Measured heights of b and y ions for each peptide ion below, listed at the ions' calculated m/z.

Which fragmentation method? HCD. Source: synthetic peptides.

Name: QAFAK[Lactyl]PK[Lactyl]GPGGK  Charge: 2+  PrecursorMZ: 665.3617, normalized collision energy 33
MZ 1201.658 INT 19 "y11"
MZ 1130.620 INT 228 "y10"
MZ 983.552 INT 121 "y9"
MZ 912.515 INT 169 "y8"
MZ 712.399 INT 999 "y7"
MZ 618.325 INT 18 "b5"
MZ 615.346 INT 64 "y6"
MZ 565.814 INT 7 "y10++"
MZ 492.280 INT 5 "y9++"
MZ 456.761 INT 41 "y8++"
MZ 418.208 INT 37 "b4"
MZ 415.230 INT 271 "y5"
MZ 358.208 INT 129 "y4"
MZ 356.703 INT 27 "y7++"
MZ 347.171 INT 104 "b3"
MZ 261.156 INT 73 "y3"
MZ 204.134 INT 26 "y2"
MZ 200.103 INT 105 "b2"
MZ 147.113 INT 62 "y1"

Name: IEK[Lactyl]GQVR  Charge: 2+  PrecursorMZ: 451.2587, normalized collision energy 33
MZ 788.426 INT 806 "y6"
MZ 659.383 INT 999 "y5"
MZ 459.267 INT 760 "y4"
MZ 443.250 INT 34 "b3"
MZ 402.246 INT 61 "y3"
MZ 394.717 INT 8 "y6++"
MZ 330.195 INT 102 "y5++"
MZ 274.187 INT 82 "y2"
MZ 243.134 INT 120 "b2"
MZ 175.119 INT 277 "y1"

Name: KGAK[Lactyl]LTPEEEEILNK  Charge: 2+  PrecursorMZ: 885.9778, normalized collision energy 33
MZ 1642.853 INT 79 "y14"
MZ 1514.795 INT 80 "y12"
MZ 1510.800 INT 165 "b13"
MZ 1397.716 INT 404 "b12"
MZ 1314.679 INT 136 "y11"
MZ 1284.632 INT 684 "b11"
MZ 1201.595 INT 276 "y10"
MZ 1155.589 INT 236 "b10"
MZ 1100.547 INT 501 "y9"
MZ 1026.547 INT 215 "b9"
MZ 897.504 INT 214 "b8"
MZ 874.452 INT 140 "y7"
MZ 757.901 INT 579 "y12++"
MZ 745.409 INT 73 "y6"
MZ 671.409 INT 746 "b6"
MZ 642.820 INT 195 "b11++"
MZ 616.366 INT 101 "y5"
MZ 578.298 INT 148 "b10++"
MZ 570.361 INT 386 "b5"
MZ 513.777 INT 61 "b9++"
MZ 487.324 INT 267 "y4"
MZ 457.277 INT 328 "b4"
MZ 374.240 INT 571 "y3"
MZ 261.156 INT 999 "y2"
MZ 257.161 INT 91 "b3"
MZ 147.113 INT 354 "y1"

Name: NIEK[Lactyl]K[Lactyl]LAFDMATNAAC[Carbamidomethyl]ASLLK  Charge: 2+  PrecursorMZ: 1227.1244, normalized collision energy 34
MZ 757.409 INT 513 "b5"
MZ 557.293 INT 956 "b4"
MZ 531.350 INT 493 "y5"
MZ 460.313 INT 543 "y4"
MZ 373.281 INT 228 "y3"
MZ 357.177 INT 890 "b3"
MZ 260.197 INT 338 "y2"
MZ 228.134 INT 999 "b2"
MZ 147.113 INT 333 "y1"

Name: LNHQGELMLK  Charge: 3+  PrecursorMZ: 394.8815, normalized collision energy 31
MZ 923.440 INT 19 "b8"
MZ 818.444 INT 39 "y7"
MZ 792.400 INT 36 "b7"
MZ 690.385 INT 117 "y6"
MZ 679.316 INT 51 "b6"
MZ 633.364 INT 27 "y5"
MZ 550.273 INT 47 "b5"
MZ 535.277 INT 216 "y9++"
MZ 504.321 INT 174 "y4"
MZ 478.255 INT 126 "y8++"
MZ 409.726 INT 30 "y7++"
MZ 396.704 INT 13 "b7++"
MZ 391.237 INT 121 "y3"
MZ 365.193 INT 182 "b3"
MZ 260.197 INT 202 "y2"
MZ 252.664 INT 20 "y4++"
MZ 247.130 INT 25 "b4++"
MZ 228.134 INT 166 "b2"
MZ 147.113 INT 999 "y1"